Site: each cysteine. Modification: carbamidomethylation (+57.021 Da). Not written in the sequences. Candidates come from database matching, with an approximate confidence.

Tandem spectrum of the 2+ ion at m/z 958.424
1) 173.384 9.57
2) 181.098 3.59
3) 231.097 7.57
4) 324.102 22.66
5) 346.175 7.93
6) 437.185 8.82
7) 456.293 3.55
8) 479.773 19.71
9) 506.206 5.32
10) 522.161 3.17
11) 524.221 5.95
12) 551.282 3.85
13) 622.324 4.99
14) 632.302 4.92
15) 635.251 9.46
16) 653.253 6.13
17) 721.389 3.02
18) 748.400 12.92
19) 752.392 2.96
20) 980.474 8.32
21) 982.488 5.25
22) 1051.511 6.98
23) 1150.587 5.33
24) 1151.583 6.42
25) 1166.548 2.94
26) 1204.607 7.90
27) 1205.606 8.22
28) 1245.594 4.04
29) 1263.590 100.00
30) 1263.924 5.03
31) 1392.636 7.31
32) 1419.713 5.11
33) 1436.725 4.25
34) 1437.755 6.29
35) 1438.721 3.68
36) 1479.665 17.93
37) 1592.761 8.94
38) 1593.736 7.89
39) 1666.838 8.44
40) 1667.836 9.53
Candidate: YCLSEPDAGSDVAAMTTK - very strong, 99%
Modified residues: only the fixed ones
Elemental formula: C79H126N20O31S2
Matched intensity: 60%
Backbone bonds with an ion: 10 of 17
Protein: Acyl-CoA dehydrogenase (acdA3, A0A0D8FWK1)
Protein positions: 143-160
Taxon: Ferrimicrobium acidiphilum
Termini: one end was not made by the enzyme
Residues whose order the peaks leave open: Y1-C2, G9-D11, A14-K18
Marked peaks:
1) 173.384 9.57 (?)
2) 181.098 3.59 (?)
3) 231.097 7.57 (?)
4) 324.102 22.66 (b2)
5) 346.175 7.93 (?)
6) 437.185 8.82 (b3)
7) 456.293 3.55 (?)
8) 479.773 19.71 (?)
9) 506.206 5.32 (b4-H2O)
10) 522.161 3.17 (?)
11) 524.221 5.95 (b4)
12) 551.282 3.85 (y5)
13) 622.324 4.99 (y6)
14) 632.302 4.92 (y13²⁺)
15) 635.251 9.46 (b5-H2O)
16) 653.253 6.13 (b5)
17) 721.389 3.02 (y7)
18) 748.400 12.92 (?)
19) 752.392 2.96 (?)
20) 980.474 8.32 (y10)
21) 982.488 5.25 (?)
22) 1051.511 6.98 (y11)
23) 1150.587 5.33 (?)
24) 1151.583 6.42 (?)
25) 1166.548 2.94 (y12)
26) 1204.607 7.90 (?)
27) 1205.606 8.22 (?)
28) 1245.594 4.04 (y13-H2O)
29) 1263.590 100.00 (y13)
30) 1263.924 5.03 (?)
31) 1392.636 7.31 (y14)
32) 1419.713 5.11 (?)
33) 1436.725 4.25 (?)
34) 1437.755 6.29 (?)
35) 1438.721 3.68 (?)
36) 1479.665 17.93 (y15)
37) 1592.761 8.94 (y16)
38) 1593.736 7.89 (?)
39) 1666.838 8.44 (?)
40) 1667.836 9.53 (?)

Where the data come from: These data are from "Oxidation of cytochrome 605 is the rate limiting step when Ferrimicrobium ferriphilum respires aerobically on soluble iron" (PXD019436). Biological source: Ferrimicrobium acidiphilum DSM 19497. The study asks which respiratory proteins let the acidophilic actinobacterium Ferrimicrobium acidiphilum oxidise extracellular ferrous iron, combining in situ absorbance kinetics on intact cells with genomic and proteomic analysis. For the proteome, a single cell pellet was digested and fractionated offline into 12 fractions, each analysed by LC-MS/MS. Sample conditions: strain: DSM 19497; material: cells. For digestion, trypsin was used. Instrument: Orbitrap Fusion (fragmentation by HCD).